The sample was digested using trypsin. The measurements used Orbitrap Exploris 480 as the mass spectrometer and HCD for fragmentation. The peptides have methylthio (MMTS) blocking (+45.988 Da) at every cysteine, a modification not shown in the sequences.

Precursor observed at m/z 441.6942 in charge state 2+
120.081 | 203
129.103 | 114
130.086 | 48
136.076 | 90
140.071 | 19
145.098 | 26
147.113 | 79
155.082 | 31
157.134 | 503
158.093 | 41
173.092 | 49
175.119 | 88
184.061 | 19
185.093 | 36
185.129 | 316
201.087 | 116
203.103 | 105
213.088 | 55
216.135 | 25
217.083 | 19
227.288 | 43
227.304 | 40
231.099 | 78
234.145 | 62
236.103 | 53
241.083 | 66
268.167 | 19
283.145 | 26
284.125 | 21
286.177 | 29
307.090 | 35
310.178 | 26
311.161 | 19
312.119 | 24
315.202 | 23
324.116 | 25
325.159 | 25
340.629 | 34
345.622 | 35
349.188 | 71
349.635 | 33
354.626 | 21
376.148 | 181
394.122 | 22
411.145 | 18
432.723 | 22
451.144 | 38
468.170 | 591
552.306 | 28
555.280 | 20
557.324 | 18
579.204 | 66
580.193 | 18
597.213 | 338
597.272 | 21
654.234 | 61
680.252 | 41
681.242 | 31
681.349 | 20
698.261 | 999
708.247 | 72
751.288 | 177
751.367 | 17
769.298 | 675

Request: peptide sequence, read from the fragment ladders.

At charge 2+, a precursor m/z of 441.6942 gives a neutral mass of 881.374 Da.

y-ion series, C-terminus onward, starting at 19.018 (water plus a proton):
y1 175.119: +156.101 = R
y2 324.116: +148.997 = C(+45.99)
y3 411.145: +87.029 = S
y4 468.170: +57.025 = G
y5 597.213: +129.043 = E
y6 698.261: +101.048 = T
y7 769.298: +71.037 = A
Intact peptide (MH+) less the final y ion: 113.08 = L/I

From the N-terminus, the b series, with one proton (1.007) as its origin:
b2 185.129: +184.122 = possibly A + L/I
b3 286.177: +101.048 = T

The peptide in the match is IATEGSCR, at 881.374 Da by calculation. Caveat: nothing in these steps tells L from I.

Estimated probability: 0.99
Ions assigned:
int. AT-CO	145.098
int. AT-H2O	155.082
a2	157.134
y1-NH3	158.093
int. AT	173.092
y1	175.119
b2	185.129
int. TE-CO	203.103
int. TE-H2O	213.088
int. TE	231.099
b3-H2O	268.167
b3	286.177
y2-NH3	307.090
y2	324.116
y6-H2O++	340.629
y6++	349.635
y7-H2O++	376.148
y3-NH3	394.122
y3	411.145
y4-NH3	451.144
y4	468.170
y5-H2O	579.204
y5	597.213
y6-H2O	680.252
y6	698.261
y7-H2O	751.288
y7	769.298